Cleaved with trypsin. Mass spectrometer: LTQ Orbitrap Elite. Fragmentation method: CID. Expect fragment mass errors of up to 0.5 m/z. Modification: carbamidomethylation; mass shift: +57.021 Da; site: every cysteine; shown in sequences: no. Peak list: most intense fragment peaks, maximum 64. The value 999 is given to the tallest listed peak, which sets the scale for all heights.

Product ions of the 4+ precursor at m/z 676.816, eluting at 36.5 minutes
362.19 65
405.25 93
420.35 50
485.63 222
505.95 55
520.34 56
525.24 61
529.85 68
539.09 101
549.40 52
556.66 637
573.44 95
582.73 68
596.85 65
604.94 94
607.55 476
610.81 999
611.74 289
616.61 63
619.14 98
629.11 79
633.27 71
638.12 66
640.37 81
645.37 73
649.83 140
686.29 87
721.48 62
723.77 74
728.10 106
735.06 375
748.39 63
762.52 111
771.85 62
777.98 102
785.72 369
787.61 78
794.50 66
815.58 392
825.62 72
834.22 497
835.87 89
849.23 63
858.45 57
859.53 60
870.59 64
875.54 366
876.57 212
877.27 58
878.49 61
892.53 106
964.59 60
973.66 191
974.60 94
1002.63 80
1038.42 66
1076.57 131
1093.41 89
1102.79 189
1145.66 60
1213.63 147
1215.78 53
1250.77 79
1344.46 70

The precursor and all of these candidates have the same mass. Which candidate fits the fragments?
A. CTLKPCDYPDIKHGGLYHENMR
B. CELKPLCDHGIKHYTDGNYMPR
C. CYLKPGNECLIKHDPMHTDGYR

A
Match counts for b and y ions: 21 for A, 4 for B and 6 for C.

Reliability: 99%
Labelled peaks:
y3	420.35
y9++	539.09
y4	549.40
y14+++	556.66
y10++	607.55
y15+++	610.81
y5	686.29
y12++	728.10
y18+++	735.06
b19+++	762.52
y13++	785.72
y14++	834.22
b7-NH3	858.45
b7	875.54
b7 13C	876.57
y8-NH3	1002.63
b8	1038.42
y9	1076.57
y10	1213.63
b10	1250.77